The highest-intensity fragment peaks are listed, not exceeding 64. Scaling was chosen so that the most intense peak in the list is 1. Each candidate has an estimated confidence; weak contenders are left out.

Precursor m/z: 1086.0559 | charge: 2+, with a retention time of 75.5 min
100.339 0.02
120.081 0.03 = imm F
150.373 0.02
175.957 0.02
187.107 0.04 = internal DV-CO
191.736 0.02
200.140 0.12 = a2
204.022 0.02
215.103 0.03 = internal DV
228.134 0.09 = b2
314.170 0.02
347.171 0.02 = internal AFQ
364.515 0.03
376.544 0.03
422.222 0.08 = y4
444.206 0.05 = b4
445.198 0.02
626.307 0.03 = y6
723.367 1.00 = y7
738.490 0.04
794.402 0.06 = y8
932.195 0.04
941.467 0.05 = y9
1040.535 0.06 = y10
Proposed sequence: NLTDVEAFQLVFAPGFSTSK, high, 90%
Backbone bonds with an ion: 8 of 19
From protein: Chemotaxis protein CheA (cheA, S5ZLZ8)
Measured neutral mass: 2170.097 Da
Order not shown by the fragments: N1-L2, T3-D4, V5-L10, G15-F16, S17-K20

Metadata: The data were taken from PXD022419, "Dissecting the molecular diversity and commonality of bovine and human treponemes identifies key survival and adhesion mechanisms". Sample details: organism: Treponema pedis; material: cell pellet. The digesting enzyme was trypsin. The measurements were made on Q Exactive.